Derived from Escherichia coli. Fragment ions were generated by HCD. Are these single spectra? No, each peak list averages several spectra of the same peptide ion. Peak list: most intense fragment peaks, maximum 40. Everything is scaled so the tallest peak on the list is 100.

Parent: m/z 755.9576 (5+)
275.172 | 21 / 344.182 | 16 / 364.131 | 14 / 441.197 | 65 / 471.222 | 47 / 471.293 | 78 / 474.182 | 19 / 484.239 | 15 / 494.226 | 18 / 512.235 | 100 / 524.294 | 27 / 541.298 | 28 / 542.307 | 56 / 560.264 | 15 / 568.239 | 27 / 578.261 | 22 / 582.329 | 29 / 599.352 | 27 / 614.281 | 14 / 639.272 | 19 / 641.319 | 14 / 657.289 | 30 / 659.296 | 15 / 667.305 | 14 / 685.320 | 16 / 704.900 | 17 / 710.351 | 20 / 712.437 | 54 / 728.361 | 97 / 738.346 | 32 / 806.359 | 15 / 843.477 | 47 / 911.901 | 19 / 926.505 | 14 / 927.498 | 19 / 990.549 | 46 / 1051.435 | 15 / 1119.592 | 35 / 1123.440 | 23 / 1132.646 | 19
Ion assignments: 275.172 y3, 471.293 y5, 599.352 y6, 712.437 y7, 843.477 y8, 990.549 y9, 1119.592 y10, 578.261 b5, 806.359 b7, 582.329 y6-NH3, 364.131 b3-H2O
Interpretation: YSMPVPMM(ox)NIINGGEHADNNVDIQEFMIQPVGAK
Assignment confidence: more likely than not, 70%
Lower-ranked matches: YSMPVPM(ox)MNIINGGEHADNNVDIQEFMIQPVGAK - less likely, 20%
The fragments leave the site open.
Organism: Escherichia coli